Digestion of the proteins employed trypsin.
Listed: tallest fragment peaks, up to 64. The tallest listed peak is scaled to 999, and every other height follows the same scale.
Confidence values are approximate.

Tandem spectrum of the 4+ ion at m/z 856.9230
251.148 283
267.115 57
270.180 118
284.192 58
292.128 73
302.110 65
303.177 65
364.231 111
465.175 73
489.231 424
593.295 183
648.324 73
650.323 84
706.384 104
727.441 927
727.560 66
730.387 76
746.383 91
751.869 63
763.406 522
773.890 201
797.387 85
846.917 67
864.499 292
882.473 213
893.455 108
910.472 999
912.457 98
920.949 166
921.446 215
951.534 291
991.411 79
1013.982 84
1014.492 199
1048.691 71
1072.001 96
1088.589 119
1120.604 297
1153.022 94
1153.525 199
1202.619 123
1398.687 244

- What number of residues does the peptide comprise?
  28 residues long.

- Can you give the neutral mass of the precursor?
  The m/z less the proton mass (1.00728), all multiplied by 4, is 3423.663 Da.

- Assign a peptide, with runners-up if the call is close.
  #1 LHIDNLGFPIYDWMYSAWNHSHPTLLQR, 0.99

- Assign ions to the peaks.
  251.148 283 b2
267.115 57 unassigned
270.180 118 unassigned
284.192 58 unassigned
292.128 73 unassigned
302.110 65 internal DW
303.177 65 y2
364.231 111 b3
465.175 73 internal YDW
489.231 424 internal PIYD
593.295 183 b5
648.324 73 unassigned
650.323 84 unassigned
706.384 104 b6
727.441 927 y6
727.560 66 unassigned
730.387 76 y12^2
746.383 91 b7-17
751.869 63 unassigned
763.406 522 b7
773.890 201 y13^2
797.387 85 unassigned
846.917 67 y14-17^2
864.499 292 y7
882.473 213 a8
893.455 108 b8-17
910.472 999 b8
912.457 98 unassigned
920.949 166 y15^2
921.446 215 y15^2 isotope
951.534 291 y8
991.411 79 unassigned
1013.982 84 y16^2
1014.492 199 y16^2 isotope
1048.691 71 unassigned
1072.001 96 unassigned
1088.589 119 y9
1120.604 297 b10
1153.022 94 y18^2
1153.525 199 y18^2 isotope
1202.619 123 y10
1398.687 244 b12

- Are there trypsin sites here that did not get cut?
  Missed cleavages: none.

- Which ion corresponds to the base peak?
  The ion b8 gives the peak at m/z 910.472; it corresponds to the first 8 residues (LHIDNLGF), charge 1+.

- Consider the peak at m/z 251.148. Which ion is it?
  m/z 251.148 is assigned as b2, that is, the first 2 residues (LH), charge 1+.

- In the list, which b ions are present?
  b2, b3, b5, b6, b7, b8, b10 and b12.